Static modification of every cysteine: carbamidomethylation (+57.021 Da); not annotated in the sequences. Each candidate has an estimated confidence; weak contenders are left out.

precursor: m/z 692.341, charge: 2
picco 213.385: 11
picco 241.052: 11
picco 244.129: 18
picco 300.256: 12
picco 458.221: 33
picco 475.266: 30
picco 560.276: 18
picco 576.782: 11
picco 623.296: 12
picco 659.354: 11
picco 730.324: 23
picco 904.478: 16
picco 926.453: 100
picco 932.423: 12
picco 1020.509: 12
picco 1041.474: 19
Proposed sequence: VDKDPVPTSFEK and a sodium ion in place of a proton (+21.982 Da), position not fixed by the fragments
Match probability: 40%
Other contenders: something unlisted, probability 60%
Precursor neutral mass: 1382.667 Da
Fragment ions:
y6: 730.324
y8: 926.453
y9: 1041.474
b4: 458.221
y10-17(2+): 576.782
internal-DK: 244.129

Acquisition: The study's record names Synechococcus sp. and Picosynechococcus sp. PCC 7002. In vivo biotin-phenol/H2O2 labelling, bead-beating lysis in RIPA buffer, streptavidin bead enrichment, on-bead trypsin digestion, STAGE-tip desalting; nanoLC on BEH C18 with a 160 min gradient, Q Exactive HF-X top-12 DDA; MaxQuant LFQ. Experimental condition: strain: PCC 7002; material: cells; medium: A+ medium, 37 °C, continuous light; treatment: biotin-phenol 2.5 mM 30 min then H2O2 10 mM 1 min (APEX2 labelling); extract: streptavidin enrichment of biotinylated proteins, on-bead trypsin digest. Digestion of the proteins employed trypsin. The mass spectrometer was Q Exactive HF-X. Multiply charged fragments may be listed at their singly charged m/z, since the data were charge-deconvoluted.